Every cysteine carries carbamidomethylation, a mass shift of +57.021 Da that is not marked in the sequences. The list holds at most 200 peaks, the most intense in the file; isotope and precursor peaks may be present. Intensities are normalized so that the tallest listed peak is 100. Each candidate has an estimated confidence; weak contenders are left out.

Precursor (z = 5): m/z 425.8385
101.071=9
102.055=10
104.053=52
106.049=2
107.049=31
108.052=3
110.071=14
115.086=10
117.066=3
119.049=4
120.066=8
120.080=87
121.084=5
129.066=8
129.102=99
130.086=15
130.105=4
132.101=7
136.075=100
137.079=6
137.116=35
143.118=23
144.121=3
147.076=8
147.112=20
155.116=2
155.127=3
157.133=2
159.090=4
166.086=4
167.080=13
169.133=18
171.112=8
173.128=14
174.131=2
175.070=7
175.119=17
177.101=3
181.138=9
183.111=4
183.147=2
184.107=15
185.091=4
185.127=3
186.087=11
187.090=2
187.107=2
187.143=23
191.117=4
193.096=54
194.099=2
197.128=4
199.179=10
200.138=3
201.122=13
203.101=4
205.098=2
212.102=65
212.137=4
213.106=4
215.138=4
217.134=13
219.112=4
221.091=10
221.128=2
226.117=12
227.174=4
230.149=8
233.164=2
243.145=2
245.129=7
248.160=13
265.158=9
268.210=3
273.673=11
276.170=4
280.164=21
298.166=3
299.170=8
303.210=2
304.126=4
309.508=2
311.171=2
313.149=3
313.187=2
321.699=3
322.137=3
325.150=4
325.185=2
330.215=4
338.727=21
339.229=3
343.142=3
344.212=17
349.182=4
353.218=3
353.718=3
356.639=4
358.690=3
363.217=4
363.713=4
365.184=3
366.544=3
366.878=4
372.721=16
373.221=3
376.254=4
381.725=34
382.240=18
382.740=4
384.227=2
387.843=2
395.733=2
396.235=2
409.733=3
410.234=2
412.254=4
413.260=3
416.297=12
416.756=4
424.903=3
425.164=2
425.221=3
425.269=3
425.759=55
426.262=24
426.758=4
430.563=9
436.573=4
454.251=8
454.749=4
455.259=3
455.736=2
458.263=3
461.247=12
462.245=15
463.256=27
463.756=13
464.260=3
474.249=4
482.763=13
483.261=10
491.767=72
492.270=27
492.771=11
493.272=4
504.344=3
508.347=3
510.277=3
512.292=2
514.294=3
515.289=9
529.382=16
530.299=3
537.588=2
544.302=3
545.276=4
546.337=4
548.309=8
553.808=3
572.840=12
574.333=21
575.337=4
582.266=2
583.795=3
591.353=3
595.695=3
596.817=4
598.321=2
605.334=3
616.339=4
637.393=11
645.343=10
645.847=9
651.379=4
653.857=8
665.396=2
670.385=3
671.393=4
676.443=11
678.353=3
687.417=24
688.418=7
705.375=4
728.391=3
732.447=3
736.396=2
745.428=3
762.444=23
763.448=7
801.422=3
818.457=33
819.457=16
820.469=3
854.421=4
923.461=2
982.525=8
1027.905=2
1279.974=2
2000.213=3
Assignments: y1 +K 147.112 | y2 +T 248.160 | y3 +K 376.254 | y4 +K 504.344 | y6 2+ +SN 353.218 | y7 +G 762.444 | y7 2+ 381.725 | y8 2+ +Y 463.256 | y9 +G 982.525 | y9 2+ 491.767 | y10 2+ +I 548.309 | y11 2+ +N 605.334 | y12 2+ +P 653.857 | b2 +FK 276.170 | b4 +GQ 461.247 | b5 +I 574.333 | b6 +L 687.417 | b6 2+ 344.212 | b7 +M 818.457 | b7 2+ 409.733 | y1-H2O 129.102 | y1-NH3 130.086 | y2-H2O 230.149 | y7-H2O 2+ 372.721 | y8-H2O 2+ 454.251 | y9-H2O 2+ 482.763 | y11-NH3 2+ 596.817 | y12-NH3 2+ 645.343 | b6-NH3 670.385 | a5 546.337 | internal-IG-CO 143.118 | internal-IG 171.112 | internal-PN-CO 184.107 | internal-GQ 186.087 | internal-GY-CO 193.096 | internal-IL-CO 199.179 | internal-PN 212.102 | internal-LM-CO 217.134 | internal-GY 221.091 | internal-IL 227.174 | internal-NK 243.145 | internal-LM 245.129 | internal-GQI 299.170 | internal-PNI 325.185 | internal-MPN 343.142 | internal-GQIL 412.254 | Imm-Q 101.071 | Imm-M 104.053 | Imm-F 120.080 | Imm-Y 136.075 | Imm-F 13C 121.084 | y1-H2O 13C 130.105 | Imm-Y 13C 137.079 | internal-IG-CO 13C 144.121 | internal-GQ 13C 187.090 | internal-GY-CO 13C 194.099 | internal-PN 13C 213.106 | y6 2+ 13C 353.718 | y7-H2O 2+ 13C 373.221 | b7 2+ 13C 410.234 | y8-H2O 2+ 13C 454.749 | y8 2+ 13C 463.756 | y8 2+ 13C2 464.260 | y9-H2O 2+ 13C 483.261 | y9 2+ 13C 492.270 | y9 2+ 13C2 492.771 | y9 2+ 13C3 493.272 | b5 13C 575.337 | y12-NH3 2+ 13C 645.847 | b6-NH3 13C 671.393 | b6 13C 688.418 | y7 13C 763.448 | b7 13C 819.457
Best hit: FKGQILMPNIGYGSNKKTK as its M+1 isotope
Estimated confidence: fairly confident, 90%
Modifications: none | Calculated mass: 2123.1561 Da | Matched intensity: 59% | Bonds covered: 15 of 18 | Precursor neutral mass: 2124.156 Da (M+1 peak)

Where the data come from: organism=Homo sapiens. The sample: material: cell lysate; method: SILAC, Q Exactive; silac pair: MCF-10A vs MCF-7. enzyme=trypsin. Fragmentation mode: HCD.